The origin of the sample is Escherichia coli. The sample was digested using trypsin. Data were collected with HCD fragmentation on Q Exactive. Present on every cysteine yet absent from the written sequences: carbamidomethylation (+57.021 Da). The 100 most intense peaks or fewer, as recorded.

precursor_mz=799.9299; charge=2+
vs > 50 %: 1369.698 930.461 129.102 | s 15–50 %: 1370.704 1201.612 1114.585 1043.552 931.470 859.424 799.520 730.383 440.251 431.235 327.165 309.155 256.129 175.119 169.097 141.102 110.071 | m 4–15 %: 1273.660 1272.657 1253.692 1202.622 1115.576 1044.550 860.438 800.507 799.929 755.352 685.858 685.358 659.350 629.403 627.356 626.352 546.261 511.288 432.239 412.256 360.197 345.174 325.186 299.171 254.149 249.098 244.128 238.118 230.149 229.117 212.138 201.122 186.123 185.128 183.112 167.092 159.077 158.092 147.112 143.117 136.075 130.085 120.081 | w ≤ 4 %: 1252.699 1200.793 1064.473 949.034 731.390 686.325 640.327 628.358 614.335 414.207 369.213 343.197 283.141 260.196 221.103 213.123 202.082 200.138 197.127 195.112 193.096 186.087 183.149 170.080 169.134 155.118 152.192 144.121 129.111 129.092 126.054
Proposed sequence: TKPASAIAEAIDAGQR
Probability correct: 99%
Bonds covered: 13 of 15
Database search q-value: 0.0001
Source protein: Pyridoxal phosphate homeostasis protein (yggS, P67082)
Residues: 37-52
Peak identities: y1 (175.119) | y3 (360.197) | y4 (431.235) | y5 (546.261) | y6 (659.350) | y7 (730.383) | y8 (859.424) | y9 (930.461) | y10 (1043.552) | y11 (1114.585) | y12 (1201.612) | y13 (1272.657) | y14 (1369.698) | y14^2 (685.358) | b2 (230.149) | y1-17 (158.092) | y4-17 (414.207) | b2-18 (212.138) | b2-17 (213.123) | b14-17^2 (640.327) | p^2 (799.929) | internal PA-28 (141.102) | internal AS (159.077) | internal PA (169.097) | internal AI (185.128) | internal GQ (186.087) | internal ID-28 (201.122) | internal ID (229.117) | internal PAS-18 (238.118) | internal PAS (256.129) | internal PASA (327.165) | internal ASAI (343.197) | internal PASAI (440.251) | internal PASAIA (511.288) | immonium R (129.111) | y4 M+1 (432.239) | y14^2 M+1 (685.858) | y7 M+1 (731.390) | y9 M+1 (931.470) | y10 M+1 (1044.550) | y12 M+1 (1202.622) | y13 M+1 (1273.660) | y14 M+1 (1370.704)